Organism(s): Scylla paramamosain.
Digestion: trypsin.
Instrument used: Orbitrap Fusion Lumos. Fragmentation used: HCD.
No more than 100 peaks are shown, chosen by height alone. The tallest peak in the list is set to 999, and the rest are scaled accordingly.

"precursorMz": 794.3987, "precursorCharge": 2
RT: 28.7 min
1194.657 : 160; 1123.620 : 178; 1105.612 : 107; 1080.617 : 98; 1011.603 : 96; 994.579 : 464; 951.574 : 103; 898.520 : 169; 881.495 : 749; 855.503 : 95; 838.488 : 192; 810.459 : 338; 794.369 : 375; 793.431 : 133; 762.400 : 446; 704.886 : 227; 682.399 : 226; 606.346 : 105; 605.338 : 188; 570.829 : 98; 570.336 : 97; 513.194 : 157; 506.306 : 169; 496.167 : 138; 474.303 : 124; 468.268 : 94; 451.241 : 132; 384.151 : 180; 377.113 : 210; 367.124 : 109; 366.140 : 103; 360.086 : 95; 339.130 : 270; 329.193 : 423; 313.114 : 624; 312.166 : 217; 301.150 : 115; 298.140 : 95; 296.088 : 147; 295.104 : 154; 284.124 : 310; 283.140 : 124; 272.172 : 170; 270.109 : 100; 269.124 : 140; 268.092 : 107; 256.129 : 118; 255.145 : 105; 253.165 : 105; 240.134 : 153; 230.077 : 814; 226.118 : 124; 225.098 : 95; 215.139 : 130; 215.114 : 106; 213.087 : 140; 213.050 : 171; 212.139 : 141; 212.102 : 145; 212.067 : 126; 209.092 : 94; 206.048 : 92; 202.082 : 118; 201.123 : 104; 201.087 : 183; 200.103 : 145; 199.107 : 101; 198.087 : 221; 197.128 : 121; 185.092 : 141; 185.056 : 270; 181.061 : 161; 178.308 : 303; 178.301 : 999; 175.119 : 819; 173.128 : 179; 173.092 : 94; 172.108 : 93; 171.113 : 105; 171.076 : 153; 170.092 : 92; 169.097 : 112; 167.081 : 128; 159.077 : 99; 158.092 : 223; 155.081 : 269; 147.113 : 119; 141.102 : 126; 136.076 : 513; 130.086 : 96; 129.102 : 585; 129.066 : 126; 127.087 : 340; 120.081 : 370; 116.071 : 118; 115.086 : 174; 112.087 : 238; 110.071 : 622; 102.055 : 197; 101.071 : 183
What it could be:
* DNM(ox)AEIAQTLRGPR - 99%
PTMs: oxidation on M3
Precursor error: -0.4 ppm
Explained intensity: 41%
Bond coverage: 8 of 13
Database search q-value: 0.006
Protein match: Thrombospondin-like N-terminal domain-containing protein (O3P69_007548, A0AAW0UYQ6)
Location: 863-876
Annotated peaks: 101.071 = Imm-Q, 102.055 = Imm-E, 112.087 = Imm-R-NH3, 158.092 = y1-NH3, 175.119 = y1, 202.082 = a2, 212.067 = b2-H2O, 213.050 = b2-NH3, 230.077 = b2, 255.145 = y2-NH3, 272.172 = y2, 283.140 = AQT-H2O internal, 301.150 = AQT internal, 312.166 = y3-NH3, 313.114 = b3-CH4SO, 329.193 = y3, 360.086 = b3-NH3, 377.113 = b3, 384.151 = b4-CH4SO, 468.268 = y4-NH3, 506.306 = y9 2+, 513.194 = b5-CH4SO, 570.829 = y10 2+, 682.399 = y6-NH3, 762.400 = p-CH4SO 2+, 810.459 = y7-NH3, 881.495 = y8-NH3, 898.520 = y8, 994.579 = y9-NH3, 1011.603 = y9, 1123.620 = y10-NH3, 1194.657 = y11-NH3